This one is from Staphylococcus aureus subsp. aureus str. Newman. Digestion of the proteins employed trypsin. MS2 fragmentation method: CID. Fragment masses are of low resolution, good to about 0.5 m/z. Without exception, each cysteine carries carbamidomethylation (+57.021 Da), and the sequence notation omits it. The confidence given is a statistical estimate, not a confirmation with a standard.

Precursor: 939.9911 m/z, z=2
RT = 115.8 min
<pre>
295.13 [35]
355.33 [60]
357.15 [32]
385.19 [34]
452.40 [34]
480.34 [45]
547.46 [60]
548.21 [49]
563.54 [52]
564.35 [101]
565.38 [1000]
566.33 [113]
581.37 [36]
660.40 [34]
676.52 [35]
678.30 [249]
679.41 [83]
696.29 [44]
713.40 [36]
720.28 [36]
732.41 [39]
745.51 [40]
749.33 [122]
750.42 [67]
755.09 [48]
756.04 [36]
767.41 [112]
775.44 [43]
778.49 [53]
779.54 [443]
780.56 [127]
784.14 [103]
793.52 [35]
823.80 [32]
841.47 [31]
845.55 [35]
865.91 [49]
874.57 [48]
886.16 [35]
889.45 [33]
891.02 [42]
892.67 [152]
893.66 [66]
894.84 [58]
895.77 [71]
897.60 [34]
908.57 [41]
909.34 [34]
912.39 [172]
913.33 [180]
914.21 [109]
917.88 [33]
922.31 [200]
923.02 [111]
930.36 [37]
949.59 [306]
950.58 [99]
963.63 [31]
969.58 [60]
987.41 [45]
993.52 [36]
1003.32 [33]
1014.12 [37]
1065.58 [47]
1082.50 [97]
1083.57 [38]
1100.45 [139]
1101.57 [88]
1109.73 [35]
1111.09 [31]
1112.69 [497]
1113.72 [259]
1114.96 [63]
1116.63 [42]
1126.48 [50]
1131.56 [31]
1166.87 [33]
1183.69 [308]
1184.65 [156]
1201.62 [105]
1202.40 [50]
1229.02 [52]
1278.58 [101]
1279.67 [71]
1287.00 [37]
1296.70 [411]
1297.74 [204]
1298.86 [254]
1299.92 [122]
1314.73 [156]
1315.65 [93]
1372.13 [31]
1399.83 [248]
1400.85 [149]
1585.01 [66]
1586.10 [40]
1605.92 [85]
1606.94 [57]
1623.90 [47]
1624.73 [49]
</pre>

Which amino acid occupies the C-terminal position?
Residue: lysine (K).

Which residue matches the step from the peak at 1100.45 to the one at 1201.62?
The distance between the peaks is 101.17, which fits the residue mass of threonine (T), 101.05.

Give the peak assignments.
{"355.33": "y3 +VTK[+8.0142]", "565.38": "y5 +PL", "779.54": "y7 +TI", "892.67": "y8 +L", "949.59": "y9 +G", "1112.69": "y10 +Y", "1183.69": "y11 +A", "1298.86": "y12 +D", "1399.83": "y13 +T", "1585.01": "y15 +GQ", "295.13": "b2 +MY", "480.34": "b4 +GQ", "581.37": "b5 +T", "696.29": "b6 +D", "767.41": "b7 +A", "930.36": "b8 +Y", "987.41": "b9 +G", "1100.45": "b10 +L", "1201.62": "b11 +T", "1314.73": "b12 +I", "1623.90": "b15 +PLV", "547.46": "y5-H2O", "660.40": "y6-H2O", "784.14": "y15-H2O++", "564.35": "b5-NH3", "678.30": "b6-H2O", "749.33": "b7-H2O", "912.39": "b8-H2O", "913.33": "b8-NH3", "1082.50": "b10-H2O", "1296.70": "b12-H2O", "1605.92": "b15-H2O", "566.33": "y5 M+1", "679.41": "b6-H2O M+1", "780.56": "y7 M+1", "893.66": "y8 M+1", "914.21": "b8-NH3 M+1", "950.58": "y9 M+1", "1101.57": "b10 M+1", "1113.72": "y10 M+1", "1184.65": "y11 M+1", "1297.74": "b12-H2O M+1", "1299.92": "y12 M+1", "1315.65": "b12 M+1", "1400.85": "y13 M+1", "1586.10": "y15 M+1", "1624.73": "b15 M+1"}

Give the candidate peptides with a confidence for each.
MYGQTDAYGLTIPLVTK[+8.0142]
Confidence: 0.99

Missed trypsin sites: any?
Count: 0.

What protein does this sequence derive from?
Tyrosine--tRNA ligase (tyrS, A6QHR2), residues 210 to 226.

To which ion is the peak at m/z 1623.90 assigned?
You are looking at b15 at m/z 1623.90, which corresponds to the first 15 residues (MYGQTDAYGLTIPLV), charge 1+.

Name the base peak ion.
mz=565.38; ion=y5; description=the last 5 residues (PLVTK), charge 1+